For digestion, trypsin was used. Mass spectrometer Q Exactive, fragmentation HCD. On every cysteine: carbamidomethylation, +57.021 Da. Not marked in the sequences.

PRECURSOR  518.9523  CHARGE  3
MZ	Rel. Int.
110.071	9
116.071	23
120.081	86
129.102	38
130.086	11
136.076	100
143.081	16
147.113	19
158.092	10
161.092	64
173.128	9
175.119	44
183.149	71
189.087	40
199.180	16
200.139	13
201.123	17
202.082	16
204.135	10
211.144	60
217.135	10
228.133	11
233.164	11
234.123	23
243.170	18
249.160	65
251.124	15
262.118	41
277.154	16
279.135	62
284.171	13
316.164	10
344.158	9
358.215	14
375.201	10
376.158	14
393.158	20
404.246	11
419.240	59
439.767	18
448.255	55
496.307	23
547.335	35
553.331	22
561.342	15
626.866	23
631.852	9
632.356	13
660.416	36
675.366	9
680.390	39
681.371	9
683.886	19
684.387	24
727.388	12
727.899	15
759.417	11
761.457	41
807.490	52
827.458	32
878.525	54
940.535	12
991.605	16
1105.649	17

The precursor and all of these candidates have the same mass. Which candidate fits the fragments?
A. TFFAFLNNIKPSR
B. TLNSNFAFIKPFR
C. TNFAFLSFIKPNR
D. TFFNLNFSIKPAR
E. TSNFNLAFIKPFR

E (TSNFNLAFIKPFR).

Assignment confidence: 0.99
Peak labels: immonium F (120.081) | a_2+ (161.092) | y_3+ (419.240) | y_7+ (878.525) | y_6+ (807.490) | y_1+ (175.119) | b_2+ (189.087) | y_5+ (660.416) | y_4+ (547.335) | y_11++ 13C (684.387) | y_10++ (626.866) | y_8++ (496.307) | y_9++ (553.331) | y_11++ (683.886) | y_7++ (439.767) | y_9+ (1105.649) | y_8+ (991.605) | y_12++ (727.388) | y_6++ (404.246) | int. FNL (375.201) | y_1-NH3+ (158.092) | y_11-NH3++ (675.366)